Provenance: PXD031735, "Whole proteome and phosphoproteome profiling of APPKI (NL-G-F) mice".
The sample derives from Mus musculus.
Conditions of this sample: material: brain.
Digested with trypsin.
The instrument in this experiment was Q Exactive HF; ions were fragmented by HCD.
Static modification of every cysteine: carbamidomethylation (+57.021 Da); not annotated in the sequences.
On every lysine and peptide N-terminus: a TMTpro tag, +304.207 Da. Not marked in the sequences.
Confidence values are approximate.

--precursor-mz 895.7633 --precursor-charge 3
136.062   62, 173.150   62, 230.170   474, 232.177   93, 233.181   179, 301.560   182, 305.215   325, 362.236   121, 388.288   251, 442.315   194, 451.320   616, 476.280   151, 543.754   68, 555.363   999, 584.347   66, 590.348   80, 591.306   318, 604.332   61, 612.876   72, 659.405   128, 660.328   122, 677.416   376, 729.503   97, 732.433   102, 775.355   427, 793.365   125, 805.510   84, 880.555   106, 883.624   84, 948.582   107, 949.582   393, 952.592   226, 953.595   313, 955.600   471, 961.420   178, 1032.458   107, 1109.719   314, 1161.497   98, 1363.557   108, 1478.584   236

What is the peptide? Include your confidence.
GNDS(ph)DGEAESDDPEKK, probability 0.98

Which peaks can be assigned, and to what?
whole tag 305.215, b1 362.236, y2^2 442.315, y1 451.320, b2 476.280, y4^2 555.363, b3 591.306, y5^2 612.876, internal PEK 659.405, b4-H3PO4 660.328, b5-H3PO4 775.355, y2 883.624, b7-H3PO4 961.420, b8-H3PO4 1032.458, y4 1109.719, b9-H3PO4 1161.497, b11-H3PO4 1363.557, b12-H3PO4 1478.584

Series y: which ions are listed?
y1, y2, y4 and y5.